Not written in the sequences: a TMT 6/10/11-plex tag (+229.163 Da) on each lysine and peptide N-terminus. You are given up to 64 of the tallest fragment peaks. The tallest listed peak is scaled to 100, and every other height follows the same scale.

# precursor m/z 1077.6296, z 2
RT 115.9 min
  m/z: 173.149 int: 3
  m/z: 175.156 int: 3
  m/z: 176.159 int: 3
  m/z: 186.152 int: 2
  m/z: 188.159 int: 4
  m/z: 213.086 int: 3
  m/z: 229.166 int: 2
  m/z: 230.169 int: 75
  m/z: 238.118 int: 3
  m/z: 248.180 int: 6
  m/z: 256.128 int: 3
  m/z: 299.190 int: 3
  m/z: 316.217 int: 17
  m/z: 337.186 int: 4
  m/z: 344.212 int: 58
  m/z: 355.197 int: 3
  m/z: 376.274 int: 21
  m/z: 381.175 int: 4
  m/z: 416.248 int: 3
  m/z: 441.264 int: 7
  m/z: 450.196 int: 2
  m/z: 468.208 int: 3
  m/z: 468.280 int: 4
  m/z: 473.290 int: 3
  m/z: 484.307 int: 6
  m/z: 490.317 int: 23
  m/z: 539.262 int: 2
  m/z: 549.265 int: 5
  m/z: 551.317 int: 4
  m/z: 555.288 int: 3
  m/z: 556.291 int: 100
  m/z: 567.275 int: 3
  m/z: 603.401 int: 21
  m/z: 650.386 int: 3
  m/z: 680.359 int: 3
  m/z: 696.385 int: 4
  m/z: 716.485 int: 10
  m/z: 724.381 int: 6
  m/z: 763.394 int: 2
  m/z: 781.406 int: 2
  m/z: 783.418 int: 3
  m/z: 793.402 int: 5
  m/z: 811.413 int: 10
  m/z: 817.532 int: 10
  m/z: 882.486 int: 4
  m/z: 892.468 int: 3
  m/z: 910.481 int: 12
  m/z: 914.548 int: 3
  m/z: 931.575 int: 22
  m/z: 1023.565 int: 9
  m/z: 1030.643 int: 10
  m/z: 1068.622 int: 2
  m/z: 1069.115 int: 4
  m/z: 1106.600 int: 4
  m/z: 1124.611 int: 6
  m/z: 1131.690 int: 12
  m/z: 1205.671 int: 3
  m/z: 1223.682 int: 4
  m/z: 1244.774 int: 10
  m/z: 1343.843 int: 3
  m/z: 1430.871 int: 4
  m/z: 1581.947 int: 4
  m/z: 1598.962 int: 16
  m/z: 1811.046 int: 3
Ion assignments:
| m/z | ion |
|---|---|
| 213.09 | int(PD) |
| 230.17 | cleaved tag |
| 238.12 | int(PAS-H2O) |
| 256.13 | int(PAS) |
| 316.22 | a1 |
| 344.21 | b1 |
| 355.20 | int(PASV) |
| 376.27 | y1 |
| 381.18 | int(PDPA) |
| 441.26 | b2 |
| 468.21 | int(PDPAS) |
| 468.28 | int(PASVL) |
| 473.29 | y2-NH3 |
| 490.32 | y2 |
| 539.26 | b3-NH3 |
| 556.29 | b3 |
| 567.28 | int(PDPASV) |
| 603.40 | y3 |
| 696.39 | a5 |
| 716.49 | y4 |
| 724.38 | b5 |
| 783.42 | a6 |
| 793.40 | b6-H2O |
| 811.41 | b6 |
| 817.53 | y5 |
| 882.49 | a7 |
| 892.47 | b7-H2O |
| 910.48 | b7 |
| 914.55 | y6-NH3 |
| 931.58 | y6 |
| 1023.57 | b8 |
| 1030.64 | y7 |
| 1068.62 | precursor-H2O 2+ |
| 1069.12 | precursor-NH3 2+ |
| 1106.60 | b9-H2O |
| 1124.61 | b9 |
| 1131.69 | y8 |
| 1205.67 | b10-H2O |
| 1223.68 | b10 |
| 1244.77 | y9 |
| 1343.84 | y10 |
| 1430.87 | y11 |
| 1581.95 | y13-NH3 |
| 1598.96 | y13 |
| 1811.05 | y15 |
What it could be:
- NPDPASVLTVNTLLNK, probability 99%
Precursor mass error: -0.7 ppm | Bond coverage: 14 of 15 | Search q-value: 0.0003 | Neutral mass: 2153.245 Da

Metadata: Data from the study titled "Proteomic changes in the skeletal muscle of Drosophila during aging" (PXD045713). Organism(s): Drosophila melanogaster. Sample conditions: run type: fraction series; strain: w1118; material: thorax (skeletal muscle), male; mixed conditions: age 1 week and 8 weeks; fraction: 3. Protein cleavage by trypsin. Instrument used: Orbitrap Fusion. Fragmentation used: HCD.